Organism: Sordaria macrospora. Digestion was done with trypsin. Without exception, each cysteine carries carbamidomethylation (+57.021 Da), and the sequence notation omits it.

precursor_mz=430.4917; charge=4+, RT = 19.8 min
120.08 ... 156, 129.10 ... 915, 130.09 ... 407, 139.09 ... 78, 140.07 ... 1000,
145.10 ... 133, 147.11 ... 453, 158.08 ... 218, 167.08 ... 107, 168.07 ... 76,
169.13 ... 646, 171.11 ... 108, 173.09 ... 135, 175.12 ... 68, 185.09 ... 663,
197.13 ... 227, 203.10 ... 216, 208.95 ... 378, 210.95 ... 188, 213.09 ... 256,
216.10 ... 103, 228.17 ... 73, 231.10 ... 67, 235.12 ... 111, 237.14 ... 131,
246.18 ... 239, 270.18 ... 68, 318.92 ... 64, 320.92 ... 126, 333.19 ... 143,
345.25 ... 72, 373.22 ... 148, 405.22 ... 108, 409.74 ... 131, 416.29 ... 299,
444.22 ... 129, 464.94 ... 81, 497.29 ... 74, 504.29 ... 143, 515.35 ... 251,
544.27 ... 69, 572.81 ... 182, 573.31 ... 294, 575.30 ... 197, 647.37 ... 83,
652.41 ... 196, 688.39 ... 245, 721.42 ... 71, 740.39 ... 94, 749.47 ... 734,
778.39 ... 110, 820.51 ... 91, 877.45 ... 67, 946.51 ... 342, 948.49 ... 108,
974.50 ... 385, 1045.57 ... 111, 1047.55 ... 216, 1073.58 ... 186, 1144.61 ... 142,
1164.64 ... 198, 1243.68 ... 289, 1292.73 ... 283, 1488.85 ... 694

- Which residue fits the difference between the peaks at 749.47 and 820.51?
  The two peaks differ by 71.04; this matches alanine (A), residue mass 71.04.

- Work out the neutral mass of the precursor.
  1717.938 Da, obtained as 4 × (m/z − 1.00728).

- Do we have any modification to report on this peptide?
  No.

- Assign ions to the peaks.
  129.10 (y1-H2O), 749.47 (y7), 1488.85 (y14), 147.11 (y1), 130.09 (y1-NH3), 416.29 (y4), 1292.73 (y12), 213.09 (b2-H2O), 515.35 (y5), 246.18 (y2), 203.10 (a2), 1164.64 (y11), 652.41 (y6), 504.29 (int PHVAV), 1045.57 (y10-H2O), 405.22 (int APHV), 820.51 (y8), 228.17 (y2-H2O), 345.25 (y3), 270.18 (int VAV), 231.10 (b2)

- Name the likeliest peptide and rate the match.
  ETPVKTNEAPHVAVVK 0.99